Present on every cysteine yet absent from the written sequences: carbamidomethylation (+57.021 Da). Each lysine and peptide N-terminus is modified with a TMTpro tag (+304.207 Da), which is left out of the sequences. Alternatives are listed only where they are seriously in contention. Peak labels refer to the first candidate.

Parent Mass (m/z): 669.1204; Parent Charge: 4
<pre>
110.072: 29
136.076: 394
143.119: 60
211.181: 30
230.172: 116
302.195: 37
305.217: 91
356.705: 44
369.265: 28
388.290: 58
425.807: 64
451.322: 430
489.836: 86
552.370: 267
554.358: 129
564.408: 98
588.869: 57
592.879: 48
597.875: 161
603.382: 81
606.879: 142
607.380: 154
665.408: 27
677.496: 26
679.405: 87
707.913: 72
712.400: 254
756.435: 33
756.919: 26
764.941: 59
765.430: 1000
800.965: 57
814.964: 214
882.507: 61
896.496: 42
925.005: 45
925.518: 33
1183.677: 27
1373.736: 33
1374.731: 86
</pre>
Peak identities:
765.430 b8++
451.322 y1
136.076 Y immonium
552.370 y2
712.400 y3
814.964 b9++
597.875 b5++
554.358 b4++
305.217 cleaved tag
679.405 b6++
489.836 b3++
707.913 b7++
425.807 b2++
882.507 y5
588.869 b5-H2O++
925.005 b11++
356.705 y3++
896.496 b10++
369.265 b1++
756.919 b8-NH3++
Best match: KIQESYGDVYGICTK
Estimated probability: 90%
Modifications: only the fixed ones
Chemical formula: C101[13C]21H196N22[15N]6O35S
Precursor error: -5.2 ppm
Explained intensity: 74%
Backbone bonds with an ion: 14 of 14
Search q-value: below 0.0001
Precursor neutral mass: 2672.452 Da
Residues the ladder does not order: none

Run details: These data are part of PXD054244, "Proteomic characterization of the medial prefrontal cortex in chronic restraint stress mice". The sample under study is from Mus musculus. Recorded for this sample: material: medial prefrontal cortex. Digestion was done with trypsin. Acquisition was done on Orbitrap Fusion Lumos.